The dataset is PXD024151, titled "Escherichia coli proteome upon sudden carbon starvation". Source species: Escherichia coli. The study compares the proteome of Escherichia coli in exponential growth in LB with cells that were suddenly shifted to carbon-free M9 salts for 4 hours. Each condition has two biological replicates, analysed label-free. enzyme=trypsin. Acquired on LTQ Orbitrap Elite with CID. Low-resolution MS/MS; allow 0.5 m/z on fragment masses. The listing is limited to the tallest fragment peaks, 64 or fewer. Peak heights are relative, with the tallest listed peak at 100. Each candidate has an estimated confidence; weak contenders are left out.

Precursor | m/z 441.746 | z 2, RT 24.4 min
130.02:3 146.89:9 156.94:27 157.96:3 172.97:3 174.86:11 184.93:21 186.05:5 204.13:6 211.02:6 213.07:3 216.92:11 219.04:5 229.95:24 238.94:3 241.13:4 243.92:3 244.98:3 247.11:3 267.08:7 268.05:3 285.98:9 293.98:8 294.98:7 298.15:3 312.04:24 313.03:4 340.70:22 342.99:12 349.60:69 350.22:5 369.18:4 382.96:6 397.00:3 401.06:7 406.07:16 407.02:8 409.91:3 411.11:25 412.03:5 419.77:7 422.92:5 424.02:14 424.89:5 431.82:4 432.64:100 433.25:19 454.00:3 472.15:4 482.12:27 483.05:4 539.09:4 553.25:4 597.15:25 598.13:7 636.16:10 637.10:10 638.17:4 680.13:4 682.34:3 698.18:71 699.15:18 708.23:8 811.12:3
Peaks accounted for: 174.86 [y1+ +R] | 312.04 [y2+ +H] | 411.11 [y3+ +V] | 482.12 [y4+ +A] | 597.15 [y5+ +D] | 698.18 [y6+ +T] | 349.60 [y6++] | 406.07 [y7++ +L] | 184.93 [b2+ +AL] | 285.98 [b3+ +T] | 401.06 [b4+ +D] | 472.15 [b5+ +A] | 708.23 [b7+ +VH] | 293.98 [y2-H2O+] | 340.70 [y6-H2O++] | 382.96 [b4-H2O+] | 454.00 [b5-H2O+] | 156.94 [a2+ or y1-H2O+] | 432.64 [parent-H2O++] | 412.03 [y3+ isotope] | 483.05 [y4+ isotope] | 598.13 [y5+ isotope] | 699.15 [y6+ isotope]
Ranking:
* ALTDAVHR (confidence 0.99)
Modified residues: none | Calculated mass: 881.4719 Da | Share of listed intensity explained: 67% | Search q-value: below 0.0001 | Protein match: Pyridoxine/pyridoxal/pyridoxamine kinase (pdxK, P40191) | Protein positions: 248-255 | Observed mass: 881.477 Da | Order taken from the database: none